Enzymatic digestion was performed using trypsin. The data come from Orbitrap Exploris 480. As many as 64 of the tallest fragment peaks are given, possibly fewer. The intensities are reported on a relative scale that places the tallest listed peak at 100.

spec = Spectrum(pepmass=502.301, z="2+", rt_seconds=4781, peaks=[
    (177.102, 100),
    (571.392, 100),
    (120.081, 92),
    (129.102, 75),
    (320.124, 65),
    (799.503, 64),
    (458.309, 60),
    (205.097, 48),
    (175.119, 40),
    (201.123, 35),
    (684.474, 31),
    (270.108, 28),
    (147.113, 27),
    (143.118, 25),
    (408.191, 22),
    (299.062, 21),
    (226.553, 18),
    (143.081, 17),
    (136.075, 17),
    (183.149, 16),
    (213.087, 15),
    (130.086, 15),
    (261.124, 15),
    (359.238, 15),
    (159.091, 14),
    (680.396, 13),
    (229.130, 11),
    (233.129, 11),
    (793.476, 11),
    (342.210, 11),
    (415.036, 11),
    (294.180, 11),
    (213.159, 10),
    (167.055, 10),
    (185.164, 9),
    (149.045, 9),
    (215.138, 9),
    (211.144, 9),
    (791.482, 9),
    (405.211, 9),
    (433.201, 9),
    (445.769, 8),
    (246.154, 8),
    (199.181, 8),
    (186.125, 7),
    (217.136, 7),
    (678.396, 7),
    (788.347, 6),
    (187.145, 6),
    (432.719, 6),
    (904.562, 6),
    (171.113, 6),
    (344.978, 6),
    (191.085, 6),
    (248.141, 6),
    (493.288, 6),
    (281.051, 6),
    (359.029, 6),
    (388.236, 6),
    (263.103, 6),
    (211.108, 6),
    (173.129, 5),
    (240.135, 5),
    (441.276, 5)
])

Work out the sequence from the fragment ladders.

The uncharged mass of the precursor at m/z 502.301 (2+) is 1002.587 Da.

y series, reading in from the C-terminus, initial value water plus a proton (19.018):
y1 175.119: +156.101 = R
y2 246.154: +71.035 = A
y3 359.238: +113.084 = L/I
y4 458.309: +99.071 = V
y5 571.392: +113.083 = L/I
y6 684.474: +113.082 = L/I
y7 799.503: +115.029 = D
Remaining mass between the last y ion and MH+: 204.09 = perhaps F + G (order unknown)

Here is the b series, read from the N-terminus and starting from a proton (1.007):
b2 205.097: +204.090 = perhaps F + G (order unknown)
b3 320.124: +115.027 = D

Result: [204.090]DLLVLAR, incomplete where a mass is shown. Read L as L or I.

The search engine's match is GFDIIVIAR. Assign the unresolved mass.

- GF: calculated 204.090, observed 204.090
Total: 1002.586 Da calculated, 1002.587 Da from the precursor.

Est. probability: 0.99
Fragment matches:
mz,ion
120.081,Imm-F
175.119,y1+
177.102,a2+
185.164,internal-IV-CO
205.097,b2+
213.159,internal-IV
229.130,y2-NH3+
246.154,y2+
263.103,internal-FD
320.124,b3+
342.210,y3-NH3+
359.238,y3+
441.276,y4-NH3+
458.309,y4+
493.288,parent-H2O++
571.392,y5+
684.474,y6+
799.503,y7+